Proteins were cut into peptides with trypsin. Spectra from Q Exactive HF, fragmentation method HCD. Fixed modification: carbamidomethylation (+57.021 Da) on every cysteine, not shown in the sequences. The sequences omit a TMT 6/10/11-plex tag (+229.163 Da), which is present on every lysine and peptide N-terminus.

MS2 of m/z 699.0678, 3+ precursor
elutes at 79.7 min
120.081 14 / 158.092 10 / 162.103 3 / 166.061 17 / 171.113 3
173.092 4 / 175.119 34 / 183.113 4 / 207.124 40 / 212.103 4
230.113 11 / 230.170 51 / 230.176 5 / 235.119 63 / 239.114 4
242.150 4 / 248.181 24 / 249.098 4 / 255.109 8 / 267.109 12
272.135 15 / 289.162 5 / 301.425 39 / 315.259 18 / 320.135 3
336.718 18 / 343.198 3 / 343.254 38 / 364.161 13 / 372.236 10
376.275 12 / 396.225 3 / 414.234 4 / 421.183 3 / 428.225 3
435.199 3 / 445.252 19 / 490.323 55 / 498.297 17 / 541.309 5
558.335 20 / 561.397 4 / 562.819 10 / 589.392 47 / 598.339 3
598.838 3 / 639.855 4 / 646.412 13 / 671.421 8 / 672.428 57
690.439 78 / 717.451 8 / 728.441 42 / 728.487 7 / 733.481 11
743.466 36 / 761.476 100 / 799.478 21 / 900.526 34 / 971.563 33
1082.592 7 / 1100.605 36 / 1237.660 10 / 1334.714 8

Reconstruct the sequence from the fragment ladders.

For precursor m/z 699.0678 and charge 3+: neutral mass 2094.182 Da.

y ladder, read from the C-terminal end, beginning with water plus a proton (19.018):
y1 175.119: +156.101 = R
y2 289.162: +114.043 = N
y 445.252: +156.090 = possibly R, or G + V
y 558.335: +113.083 = L/I
y 671.421: +113.086 = L/I
y 728.441: +57.020 = G
y 799.478: +71.037 = A
y 900.526: +101.048 = T
y 971.563: +71.037 = A
y 1100.605: +129.042 = E
y 1237.660: +137.055 = H
y 1334.714: +97.054 = P
Whole peptide (MH+) minus the last y ion: 760.47 = a gap that this step does not resolve

Reading from the N-terminal end, the b series starts at a proton (1.007):
b1 343.254: +342.247 = L/I with the terminal +229.16
b2 490.323: +147.069 = F
b3 589.392: +99.069 = V
b4 690.439: +101.047 = T
b5 761.476: +71.037 = A

Reading, N- to C-terminus: LFVTAPHEATAGLL{156.090}NR (unresolved stretches are given as masses). Mass does not tell L from I, so L stands for either.

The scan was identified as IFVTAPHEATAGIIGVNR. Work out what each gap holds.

Gap 156.090 -> GV (156.090)
Calculated mass 2094.179 Da; observed 2094.182 Da.

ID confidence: near certain, 99%
Fragment ions: 120.081 (imm. F), 158.092 (y(1)-NH3), 171.113 (int(GI)), 173.092 (int(TA)), 175.119 (y(1)), 207.124 (int(PH-CO)), 212.103 (int(TAG-H2O)), 230.113 (int(TAG)), 230.170 (intact tag), 235.119 (int(PH)), 239.114 (int(HE-CO)), 242.150 (int(AGI)), 249.098 (int(HE-H2O)), 267.109 (int(HE)), 272.135 (y(2)-NH3), 289.162 (y(2)), 315.259 (a(1)), 343.198 (int(TAGI)), 343.254 (b(1)), 364.161 (int(PHE)), 428.225 (y(4)-NH3), 435.199 (int(APHE)), 445.252 (y(4)), 490.323 (b(2)), 498.297 (b(7)²⁺), 541.309 (y(5)-NH3), 558.335 (y(5)), 561.397 (a(3)), 562.819 (b(8)²⁺), 589.392 (b(3)), 598.339 (b(9)²⁺), 598.838 (b(9)²⁺ iso1), 639.855 (b(10)-H2O²⁺), 671.421 (y(6)), 672.428 (b(4)-H2O), 690.439 (b(4)), 728.441 (y(7)), 733.481 (a(5)), 743.466 (b(5)-H2O), 761.476 (b(5)), 799.478 (y(8)), 900.526 (y(9)), 971.563 (y(10)), 1082.592 (y(11)-H2O), 1100.605 (y(11)), 1237.660 (y(12)), 1334.714 (y(13))